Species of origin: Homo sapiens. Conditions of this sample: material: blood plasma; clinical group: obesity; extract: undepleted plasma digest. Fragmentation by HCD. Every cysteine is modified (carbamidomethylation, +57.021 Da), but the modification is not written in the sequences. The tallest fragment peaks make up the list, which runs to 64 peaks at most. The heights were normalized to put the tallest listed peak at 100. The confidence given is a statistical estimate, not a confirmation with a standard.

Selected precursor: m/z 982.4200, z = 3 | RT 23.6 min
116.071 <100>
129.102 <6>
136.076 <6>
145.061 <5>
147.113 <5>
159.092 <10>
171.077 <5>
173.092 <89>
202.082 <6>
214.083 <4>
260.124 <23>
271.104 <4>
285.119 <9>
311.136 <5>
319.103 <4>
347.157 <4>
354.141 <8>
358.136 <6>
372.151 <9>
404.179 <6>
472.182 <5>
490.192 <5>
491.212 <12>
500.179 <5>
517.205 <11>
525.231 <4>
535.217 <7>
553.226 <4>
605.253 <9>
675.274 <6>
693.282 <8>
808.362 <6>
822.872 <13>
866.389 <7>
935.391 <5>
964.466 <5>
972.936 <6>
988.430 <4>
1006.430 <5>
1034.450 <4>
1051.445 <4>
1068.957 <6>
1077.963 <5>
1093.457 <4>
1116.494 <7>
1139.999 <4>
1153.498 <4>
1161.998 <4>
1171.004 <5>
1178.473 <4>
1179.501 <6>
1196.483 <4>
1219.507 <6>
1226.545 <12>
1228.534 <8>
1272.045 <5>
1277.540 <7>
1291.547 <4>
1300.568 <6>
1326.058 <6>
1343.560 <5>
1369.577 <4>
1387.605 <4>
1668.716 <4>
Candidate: GGSTSYGTGSETESPRNPSSAGSWNSGSSGP [99%]
Monoisotopic mass: 2944.2343 Da
Precursor error: +1.3 ppm
Intensity explained: 70%
Bond coverage: 17 of 30
Protein: Fibrinogen alpha chain (FGA, P02671)
Precursor neutral mass: 2944.238 Da
Annotation:
y1	116.071
y2	173.092
y3	260.124
y17(2+)	822.872
y6	491.212
immonium W	159.092
y7	605.253
b4-18	285.119
b5-18	372.151
b8-18	693.282
b6-18	535.217
y18(2+)	866.389
y14	1277.540
immonium Y	136.076
y5	404.179
b25-17(2+)	1219.507
b3	202.082
b23-18(2+)	1068.957
y11	1006.430
b24(2+)	1171.004
b23(2+)	1077.963
GS internal	145.061
y10	935.391
b28(2+)	1343.560
b27-17(2+)	1291.547
b24-18(2+)	1161.998
b6	553.226
b17	1668.716
b13-18	1196.483
a6	525.231
y4	347.157
y12	1093.457
b22(2+)	1034.450